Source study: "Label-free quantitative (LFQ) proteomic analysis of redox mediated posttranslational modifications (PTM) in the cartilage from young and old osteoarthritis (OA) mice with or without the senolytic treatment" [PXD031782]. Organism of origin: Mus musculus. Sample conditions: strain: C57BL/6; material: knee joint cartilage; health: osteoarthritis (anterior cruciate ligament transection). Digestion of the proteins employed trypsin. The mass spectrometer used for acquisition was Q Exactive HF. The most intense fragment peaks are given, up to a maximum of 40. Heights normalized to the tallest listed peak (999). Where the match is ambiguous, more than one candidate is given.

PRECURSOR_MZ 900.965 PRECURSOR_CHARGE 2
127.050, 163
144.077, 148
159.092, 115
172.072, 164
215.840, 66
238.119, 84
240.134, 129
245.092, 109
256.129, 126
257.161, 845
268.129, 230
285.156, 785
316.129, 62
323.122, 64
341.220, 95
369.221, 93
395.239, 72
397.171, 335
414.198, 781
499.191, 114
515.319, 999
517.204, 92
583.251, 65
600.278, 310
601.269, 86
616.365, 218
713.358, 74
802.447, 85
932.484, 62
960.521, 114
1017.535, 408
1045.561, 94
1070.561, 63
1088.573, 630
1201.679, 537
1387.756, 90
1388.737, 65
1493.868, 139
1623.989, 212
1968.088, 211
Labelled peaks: 515.32 y5, 616.37 y6 +T, 802.45 y7 +W, 960.52 y9 +GT, 1017.54 y10 +G, 1088.57 y11 +A, 172.07 b1 +[+57.0215]-N, 285.16 b2 +L, 414.20 b3 +E, 600.28 b4 +W, 713.36 b5 +I, 1070.56 y11-H2O, 268.13 b2-NH3, 397.17 b3-NH3, 583.25 b4-NH3, 144.08 a1, 257.16 a2, 238.12 int. PSA-H2O, 256.13 int. PSA, 316.13 int. EW, 159.09 immonium W
Suggested sequence: [+57.0215]-NLEWIAGGTWTPSALK (75%)
Precursor neutral mass: 1799.915 Da